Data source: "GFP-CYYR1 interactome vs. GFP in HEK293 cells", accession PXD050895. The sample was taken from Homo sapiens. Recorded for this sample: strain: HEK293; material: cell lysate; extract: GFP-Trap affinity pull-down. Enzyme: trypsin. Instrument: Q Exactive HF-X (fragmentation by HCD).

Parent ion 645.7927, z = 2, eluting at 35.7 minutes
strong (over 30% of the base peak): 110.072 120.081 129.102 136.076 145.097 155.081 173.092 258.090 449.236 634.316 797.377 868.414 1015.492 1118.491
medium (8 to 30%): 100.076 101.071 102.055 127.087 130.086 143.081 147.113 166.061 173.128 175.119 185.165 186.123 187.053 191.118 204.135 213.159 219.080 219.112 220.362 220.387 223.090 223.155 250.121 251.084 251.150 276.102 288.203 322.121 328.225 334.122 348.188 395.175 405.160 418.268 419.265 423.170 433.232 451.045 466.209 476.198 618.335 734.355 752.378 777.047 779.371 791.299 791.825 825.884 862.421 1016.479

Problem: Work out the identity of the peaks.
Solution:
y1+ +K: 147.113
y2+ +G: 204.135
y4+ +GS: 348.188
y5+ +T: 449.236
y7+ +GQ: 634.316
y8+ +Y: 797.377
y9+ +A: 868.414
y10+ +F: 1015.492
y11+ +C: 1118.491
b2+ +AT: 173.092
b3+ +C: 276.102
b4+ +F: 423.170
y1-H2O+: 129.102
y1-NH3+: 130.086
y2-H2O+: 186.123
y8-H2O+: 779.371
b2-H2O+: 155.081
b3-H2O+: 258.090
b4-H2O+: 405.160
b5-H2O+: 476.198
a2+: 145.097
a4+: 395.175
int FA-CO: 191.118
int FA: 219.112
int CF-CO: 223.090
int CF: 251.084
int CFA: 322.121
Q immonium: 101.071
F immonium: 120.081
Y immonium: 136.076

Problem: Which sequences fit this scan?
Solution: ATCFAYGQTGSGK
How sure: 0.99

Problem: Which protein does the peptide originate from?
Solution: Kinesin-like protein KIF2A (KIF2A, O00139), residues 307 to 319 (not unique: other genes encoding it, 2).

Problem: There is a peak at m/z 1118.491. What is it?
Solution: m/z 1118.491 represents y11+, namely the last 11 residues (CFAYGQTGSGK), charge 1+.